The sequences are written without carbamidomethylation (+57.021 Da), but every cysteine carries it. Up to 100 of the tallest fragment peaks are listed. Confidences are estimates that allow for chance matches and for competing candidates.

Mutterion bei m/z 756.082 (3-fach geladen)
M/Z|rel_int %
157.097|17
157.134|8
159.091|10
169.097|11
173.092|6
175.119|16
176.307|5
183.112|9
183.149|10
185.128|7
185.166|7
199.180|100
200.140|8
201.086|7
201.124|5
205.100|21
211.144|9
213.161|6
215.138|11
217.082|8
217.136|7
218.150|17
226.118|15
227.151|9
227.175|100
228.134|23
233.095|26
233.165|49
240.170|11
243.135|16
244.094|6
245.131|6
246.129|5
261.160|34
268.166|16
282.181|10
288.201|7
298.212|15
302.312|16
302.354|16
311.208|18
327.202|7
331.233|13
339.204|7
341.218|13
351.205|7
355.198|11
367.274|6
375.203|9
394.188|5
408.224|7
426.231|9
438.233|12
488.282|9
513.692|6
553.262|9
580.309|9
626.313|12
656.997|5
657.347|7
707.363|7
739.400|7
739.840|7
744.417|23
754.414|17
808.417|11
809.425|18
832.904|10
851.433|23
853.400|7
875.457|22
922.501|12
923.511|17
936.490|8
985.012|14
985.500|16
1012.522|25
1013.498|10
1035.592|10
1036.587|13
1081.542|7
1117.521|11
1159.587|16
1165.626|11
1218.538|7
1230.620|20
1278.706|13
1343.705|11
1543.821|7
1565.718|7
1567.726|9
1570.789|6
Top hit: LLAPGISAAEIAFHMGNLELAK (99%)
Modifications: none | Chemical formula: C103H168N26O29S | Theoretical neutral mass: 2265.2191 Da | Explained intensity: 43% | Backbone bonds with an ion: 13 of 21 | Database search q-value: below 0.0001 | Measured neutral mass: 2265.224 Da
Labelled peaks: 218.150: y2 +AK, 331.233: y3 +L, 744.417: y7, 875.457: y8 +M, 438.233: y8++, 1012.522: y9 +H, 1159.587: y10 +F, 580.309: y10++, 1230.620: y11 +A, 1343.705: y12 +I, 1543.821: y14 +AE, 851.433: y16++ +SA, 936.490: y18++ +GI, 985.012: y19++ +P, 227.175: b2 +LL, 298.212: b3 +A, 923.511: b10, 1036.587: b11 +I, 200.140: y2-H2O, 201.124: y2-NH3, 199.180: a2, 226.118: int APG, 268.166: int PGI, 282.181: int LAP, 339.204: int LAPG, 355.198: int PGIS, 426.231: int PGISA

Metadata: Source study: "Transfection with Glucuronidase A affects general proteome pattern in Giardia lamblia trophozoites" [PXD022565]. The sample was sourced from Giardia duodenalis assemblage B. Trophozoite pellets lysed in 8 M urea, reduced, alkylated, acetone precipitated, trypsin digested; 500 ng injected in triplicate on EASY-nLC 1000 C18 60 min gradient, Q Exactive HF, top-15 data-dependent acquisition. Sample details: strain: WBC6; material: trophozoites; genotype: wild type (untransfected); medium: modified TYI-S-33. Digestion: trypsin. The instrument was Q Exactive HF, and the fragmentation method was HCD.